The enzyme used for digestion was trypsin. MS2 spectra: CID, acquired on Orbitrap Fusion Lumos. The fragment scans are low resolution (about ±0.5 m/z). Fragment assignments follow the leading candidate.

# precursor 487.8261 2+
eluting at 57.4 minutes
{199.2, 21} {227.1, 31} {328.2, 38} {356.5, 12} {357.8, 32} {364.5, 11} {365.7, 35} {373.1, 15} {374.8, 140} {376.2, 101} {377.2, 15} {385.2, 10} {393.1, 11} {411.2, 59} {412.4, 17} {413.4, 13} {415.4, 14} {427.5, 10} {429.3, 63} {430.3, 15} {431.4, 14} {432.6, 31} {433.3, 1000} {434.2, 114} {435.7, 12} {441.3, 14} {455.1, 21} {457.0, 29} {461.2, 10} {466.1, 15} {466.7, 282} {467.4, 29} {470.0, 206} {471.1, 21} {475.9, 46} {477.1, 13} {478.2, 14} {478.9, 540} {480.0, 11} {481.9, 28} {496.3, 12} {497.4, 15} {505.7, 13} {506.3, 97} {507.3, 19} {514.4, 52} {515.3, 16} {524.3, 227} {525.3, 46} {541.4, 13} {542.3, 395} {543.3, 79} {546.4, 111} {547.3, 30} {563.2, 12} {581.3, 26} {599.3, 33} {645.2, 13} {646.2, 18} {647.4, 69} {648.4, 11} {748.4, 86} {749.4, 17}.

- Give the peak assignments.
  376.2 [y1 +K[TMT6plex]]; 433.3 [y2 +G]; 546.4 [y3 +I]; 647.4 [y4 +T]; 748.4 [y5 +T]; 374.8 [y5^2]; 227.1 [b2 +LL]; 328.2 [b3 +T]; 429.3 [b4 +T]; 542.3 [b5 +I]; 599.3 [b6 +G]; 411.2 [b4-H2O]; 524.3 [b5-H2O]; 581.3 [b6-H2O]; 199.2 [a2]; 514.4 [a5]; 478.9 [prec-H2O^2]; 377.2 [y1 iso1]; 412.4 [b4-H2O iso1]; 430.3 [b4 iso1]; 434.2 [y2 iso1]; 525.3 [b5-H2O iso1]; 543.3 [b5 iso1]; 547.3 [y3 iso1]; 648.4 [y4 iso1]; 749.4 [y5 iso1]

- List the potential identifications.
  LLTTIGK[TMT6plex] (very high)

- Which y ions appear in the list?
  y1, y2, y3, y4 and y5.

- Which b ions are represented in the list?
  b2, b3, b4, b5 and b6.